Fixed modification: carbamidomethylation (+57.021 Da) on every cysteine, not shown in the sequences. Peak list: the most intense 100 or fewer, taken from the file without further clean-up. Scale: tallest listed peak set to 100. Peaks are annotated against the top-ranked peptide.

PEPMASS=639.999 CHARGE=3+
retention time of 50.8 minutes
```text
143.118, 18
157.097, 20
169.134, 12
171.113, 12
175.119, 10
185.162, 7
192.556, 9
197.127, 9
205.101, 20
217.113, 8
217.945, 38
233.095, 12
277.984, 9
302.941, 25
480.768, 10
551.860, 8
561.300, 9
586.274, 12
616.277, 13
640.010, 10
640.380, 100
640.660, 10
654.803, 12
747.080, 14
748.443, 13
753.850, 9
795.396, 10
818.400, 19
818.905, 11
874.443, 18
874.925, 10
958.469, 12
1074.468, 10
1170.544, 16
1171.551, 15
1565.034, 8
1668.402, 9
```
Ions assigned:
y1 +R: 175.119
y5: 561.300
y7 +SF: 795.396
y8 +Y: 958.469
y10 +PD: 1170.544
y13 2+ +AQH: 753.850
y15 2+ +IK: 874.443
b2 +AV: 171.113
b7: 748.443
b9 2+ +PD: 480.768
a2: 143.118
y10 isotope: 1171.551
Best hit: AVIKAQHPDYSFGELSR
Posterior probability: 90%
Formula: C86H132N24O26
Bond coverage: 7 of 16
Organism: Homo sapiens

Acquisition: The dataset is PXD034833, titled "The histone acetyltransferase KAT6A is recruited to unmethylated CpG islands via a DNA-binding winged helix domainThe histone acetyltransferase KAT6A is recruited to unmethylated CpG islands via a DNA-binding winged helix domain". This one is from Homo sapiens. Conditions of this sample: strain: HEK293; material: cells; extract: FLAG immunoprecipitation. For digestion, trypsin was used. Which instrument and fragmentation? Q Exactive HF and HCD.